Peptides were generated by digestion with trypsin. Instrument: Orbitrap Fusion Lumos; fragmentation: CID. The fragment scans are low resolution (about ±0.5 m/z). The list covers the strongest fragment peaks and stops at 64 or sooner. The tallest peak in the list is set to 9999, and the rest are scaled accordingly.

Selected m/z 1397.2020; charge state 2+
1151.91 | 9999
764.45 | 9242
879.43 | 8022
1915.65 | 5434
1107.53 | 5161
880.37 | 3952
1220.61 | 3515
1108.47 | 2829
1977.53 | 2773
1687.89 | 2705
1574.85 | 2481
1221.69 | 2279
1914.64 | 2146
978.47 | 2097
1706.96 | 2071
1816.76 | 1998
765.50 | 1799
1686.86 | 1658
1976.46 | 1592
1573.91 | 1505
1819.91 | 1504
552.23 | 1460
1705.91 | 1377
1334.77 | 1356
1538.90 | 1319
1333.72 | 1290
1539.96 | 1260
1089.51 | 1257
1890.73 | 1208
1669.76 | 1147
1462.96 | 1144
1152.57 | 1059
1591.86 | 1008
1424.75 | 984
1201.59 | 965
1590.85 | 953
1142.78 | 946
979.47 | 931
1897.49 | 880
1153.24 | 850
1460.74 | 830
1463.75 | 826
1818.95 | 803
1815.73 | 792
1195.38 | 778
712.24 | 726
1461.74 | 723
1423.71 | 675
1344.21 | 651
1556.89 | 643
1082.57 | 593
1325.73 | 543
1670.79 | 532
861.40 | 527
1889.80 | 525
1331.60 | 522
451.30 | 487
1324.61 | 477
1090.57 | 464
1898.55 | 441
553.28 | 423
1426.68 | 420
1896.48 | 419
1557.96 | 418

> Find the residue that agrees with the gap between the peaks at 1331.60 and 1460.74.
A gap of 129.14 fits glutamate (E), residue mass 129.04.

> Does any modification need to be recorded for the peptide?
Yes, record a TMTpro tag on K22.

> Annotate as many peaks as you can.
451.30: y1
552.23: y2
553.28: y2 isotope
764.45: y4
765.50: y4 isotope
861.40: y5-H2O
879.43: y5
880.37: y5 isotope
978.47: y6
979.47: y6 isotope
1089.51: y7-H2O
1107.53: y7
1108.47: y7 isotope
1142.78: y18-H2O++
1151.91: y18++
1201.59: y19++
1220.61: y8
1221.69: y8 isotope
1331.60: b12
1333.72: y9
1334.77: y9 isotope
1460.74: b13
1461.74: b13 isotope
1462.96: y10
1556.89: b14-NH3
1557.96: b14-NH3 isotope
1573.91: b14 or y11-NH3
1590.85: y11
1591.86: y11 isotope
1669.76: b15-NH3
1670.79: b15-NH3 isotope
1686.86: b15
1687.89: y12-H2O
1705.91: y12
1815.73: b16
1818.95: y13
1889.80: y14

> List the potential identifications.
DNYVPEVSALDQEIIEVDPDTK[TMTpro] (secure)

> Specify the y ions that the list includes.
y1, y2, y4, y5, y6, y7, y8, y9, y10, y11, y12, y13, y14, y18 and y19.

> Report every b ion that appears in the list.
b12, b13, b15 and b16.

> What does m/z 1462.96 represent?
mz=1462.96; ion=y10; description=the last 10 residues (EIIEVDPDTK), charge 1+